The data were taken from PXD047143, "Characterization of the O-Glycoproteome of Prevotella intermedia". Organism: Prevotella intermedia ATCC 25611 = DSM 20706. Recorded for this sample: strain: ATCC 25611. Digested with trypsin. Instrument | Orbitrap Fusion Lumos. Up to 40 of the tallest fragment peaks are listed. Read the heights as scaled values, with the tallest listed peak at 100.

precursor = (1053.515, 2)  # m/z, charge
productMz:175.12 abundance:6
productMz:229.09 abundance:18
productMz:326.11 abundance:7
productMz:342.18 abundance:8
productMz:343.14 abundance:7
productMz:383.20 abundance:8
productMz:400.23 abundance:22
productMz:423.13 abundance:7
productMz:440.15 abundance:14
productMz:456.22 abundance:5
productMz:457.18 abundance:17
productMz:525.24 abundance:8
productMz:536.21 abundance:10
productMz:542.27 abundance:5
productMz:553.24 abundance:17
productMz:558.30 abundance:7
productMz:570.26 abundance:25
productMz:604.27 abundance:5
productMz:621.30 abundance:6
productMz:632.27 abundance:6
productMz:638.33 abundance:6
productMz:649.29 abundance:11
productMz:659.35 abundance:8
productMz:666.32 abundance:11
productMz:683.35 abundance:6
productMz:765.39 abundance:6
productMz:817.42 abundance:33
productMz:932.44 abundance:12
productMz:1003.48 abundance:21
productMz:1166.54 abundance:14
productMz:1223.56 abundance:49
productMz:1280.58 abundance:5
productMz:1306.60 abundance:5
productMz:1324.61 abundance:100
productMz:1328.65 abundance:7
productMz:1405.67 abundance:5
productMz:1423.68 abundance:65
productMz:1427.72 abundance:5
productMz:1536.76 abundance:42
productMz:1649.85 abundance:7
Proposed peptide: NNNNLLVTGYADSATGTPQR (confidence 0.99)
PTMs: none
Molecular formula: C87H140N28O33
Calculated mass: 2105.0138 Da
Matched intensity: 88%
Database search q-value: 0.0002
Neutral mass: 2105.015 Da
Cleavage: one end was not made by the enzyme
Stretches of unproven order: S13-A14, G16-T17, P18-Q19
Peak labels:
y1 175.12
y3 400.23
y5 558.30
y6 659.35
y8 817.42
y9 932.44
y10 1003.48
y11 1166.54
y12 1223.56
y13 1324.61
y14 1423.68
y15 1536.76
y16 1649.85
b2 229.09
b3 343.14
b4 457.18
b5 570.26
b6 683.35
y3-NH3 383.20
y13-H2O 1306.60
y14-H2O 1405.67
b3-NH3 326.11
b4-NH3 440.15
b5-NH3 553.24
b6-NH3 666.32
b7-NH3 765.39
a5 542.27
NNL internal 342.18
NNNL internal 456.22